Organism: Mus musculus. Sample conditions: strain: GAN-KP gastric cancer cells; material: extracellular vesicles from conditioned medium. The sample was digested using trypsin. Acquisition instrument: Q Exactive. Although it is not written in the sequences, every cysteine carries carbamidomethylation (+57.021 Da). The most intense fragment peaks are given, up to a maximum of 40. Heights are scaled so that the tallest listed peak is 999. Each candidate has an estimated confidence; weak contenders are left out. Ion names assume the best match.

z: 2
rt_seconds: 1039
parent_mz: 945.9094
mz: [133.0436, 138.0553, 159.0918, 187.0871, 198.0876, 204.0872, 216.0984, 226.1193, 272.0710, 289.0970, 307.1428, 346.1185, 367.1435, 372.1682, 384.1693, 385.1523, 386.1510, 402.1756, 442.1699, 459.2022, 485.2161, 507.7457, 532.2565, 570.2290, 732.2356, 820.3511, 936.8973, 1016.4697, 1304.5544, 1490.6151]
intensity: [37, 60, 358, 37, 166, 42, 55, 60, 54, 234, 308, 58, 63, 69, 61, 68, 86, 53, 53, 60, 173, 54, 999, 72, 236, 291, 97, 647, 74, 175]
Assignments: immonium C(cam) = 133.0436, immonium W = 159.0918, b2-H2O = 198.0876, b2 = 216.0984, int(QP) = 226.1193, int(QC) = 289.0970, y2 = 307.1428, int(GQC) = 346.1185, int(WGQ) = 372.1682, b3-H2O = 384.1693, b3-NH3 = 385.1523, int(CQP) = 386.1510, b3 = 402.1756, b4-NH3 = 442.1699, b4 = 459.2022, int(CQPV) = 485.2161, y4 = 532.2565, b5-NH3 = 570.2290, y6 = 820.3511, p-H2O++ = 936.8973, y8 = 1016.4697, y10 = 1304.5544
Match: QSWGQCQPVCQPQCK (0.99)
PTMs: only the fixed ones
Formula: C77H119N25O25S3
Theoretical neutral mass: 1889.7971 Da
Mass error: +3.8 ppm
Explained intensity: 85%
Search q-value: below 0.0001
Protein match: Nephronectin (Npnt, Q91V88)
Location: 51-65
Precursor neutral mass: 1889.804 Da
Order not shown by the fragments: Q1-S2, C6-Q7, P8-V9, C10-Q11, P12-Q13, C14-K15